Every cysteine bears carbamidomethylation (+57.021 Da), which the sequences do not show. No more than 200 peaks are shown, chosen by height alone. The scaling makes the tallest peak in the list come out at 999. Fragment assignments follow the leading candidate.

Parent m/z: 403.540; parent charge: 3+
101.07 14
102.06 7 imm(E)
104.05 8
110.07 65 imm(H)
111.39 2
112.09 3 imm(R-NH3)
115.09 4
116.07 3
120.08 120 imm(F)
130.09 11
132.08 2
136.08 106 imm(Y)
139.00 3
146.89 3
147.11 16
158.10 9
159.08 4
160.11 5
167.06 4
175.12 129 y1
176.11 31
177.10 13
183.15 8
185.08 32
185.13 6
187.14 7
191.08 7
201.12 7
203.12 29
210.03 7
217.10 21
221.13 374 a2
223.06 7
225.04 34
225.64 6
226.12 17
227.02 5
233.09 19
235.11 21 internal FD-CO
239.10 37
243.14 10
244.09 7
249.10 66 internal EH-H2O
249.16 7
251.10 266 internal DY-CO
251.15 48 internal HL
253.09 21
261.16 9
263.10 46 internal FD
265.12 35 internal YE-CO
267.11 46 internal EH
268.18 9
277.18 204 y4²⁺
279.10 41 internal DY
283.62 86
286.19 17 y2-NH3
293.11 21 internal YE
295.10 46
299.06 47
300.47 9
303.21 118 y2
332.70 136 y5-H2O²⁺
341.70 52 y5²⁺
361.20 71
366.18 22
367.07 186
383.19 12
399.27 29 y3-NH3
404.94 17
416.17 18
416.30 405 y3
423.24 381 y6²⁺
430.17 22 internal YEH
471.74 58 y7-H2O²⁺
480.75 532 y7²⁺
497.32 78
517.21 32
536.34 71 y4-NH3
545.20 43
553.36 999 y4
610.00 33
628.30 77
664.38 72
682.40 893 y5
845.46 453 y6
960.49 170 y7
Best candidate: TFDYEHLKR, very high, 99%
Modified residues: none | Calculated mass: 1207.5986 Da | Share of listed intensity explained: 82% | From protein: Ribonucleoside-diphosphate reductase (BN1205_013310, B9PYC5) | Species: Toxoplasma gondii | Precursor neutral mass: 1207.598 Da | Order not shown by the fragments: T1-F2

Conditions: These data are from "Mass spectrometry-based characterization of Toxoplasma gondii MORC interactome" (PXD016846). The study covers Toxoplasma gondii RH and Toxoplasma gondii PRU. Recorded for this sample: genotype: HA-Flag-tagged MORC, ku80 knockout; material: parasite cell extract, affinity purified eluate gel band; treatment: anti-FLAG pull-down of MORC. Protease: trypsin.